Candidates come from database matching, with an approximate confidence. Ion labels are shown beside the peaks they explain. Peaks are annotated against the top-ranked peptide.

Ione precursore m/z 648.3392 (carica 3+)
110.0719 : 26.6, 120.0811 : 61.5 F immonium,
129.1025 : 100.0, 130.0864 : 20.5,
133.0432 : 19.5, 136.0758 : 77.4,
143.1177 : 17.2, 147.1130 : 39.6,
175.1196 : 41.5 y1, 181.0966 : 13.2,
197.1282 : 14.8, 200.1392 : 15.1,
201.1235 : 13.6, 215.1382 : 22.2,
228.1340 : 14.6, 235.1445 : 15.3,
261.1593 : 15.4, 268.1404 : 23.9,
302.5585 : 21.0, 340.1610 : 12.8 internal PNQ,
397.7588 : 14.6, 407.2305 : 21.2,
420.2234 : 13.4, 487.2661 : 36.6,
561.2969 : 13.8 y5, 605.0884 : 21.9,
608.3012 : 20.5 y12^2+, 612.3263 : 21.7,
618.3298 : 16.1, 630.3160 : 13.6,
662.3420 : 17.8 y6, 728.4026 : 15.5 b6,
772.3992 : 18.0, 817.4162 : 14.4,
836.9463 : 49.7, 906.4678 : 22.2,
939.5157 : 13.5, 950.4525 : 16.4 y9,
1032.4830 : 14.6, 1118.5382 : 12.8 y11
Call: KLPNQFPPASSNTTDAVR (0.90)
Mods: none; Mass error: +2.5 ppm; Explained intensity: 22%; Bond coverage: 6 of 17; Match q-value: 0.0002; Order not fixed by the main ion series: K1-F6, P8-A9, S10-N12, T14-V17

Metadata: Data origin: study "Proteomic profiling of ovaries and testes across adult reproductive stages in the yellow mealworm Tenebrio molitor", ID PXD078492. The sample comes from Tenebrio molitor. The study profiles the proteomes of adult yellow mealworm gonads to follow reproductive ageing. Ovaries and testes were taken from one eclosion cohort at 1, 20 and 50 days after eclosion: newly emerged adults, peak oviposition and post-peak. Recorded for this sample: material: ovary; time: 1 days post-eclosion. The enzyme used for digestion was trypsin. Fragmentation: HCD; instrument: Q Exactive HF.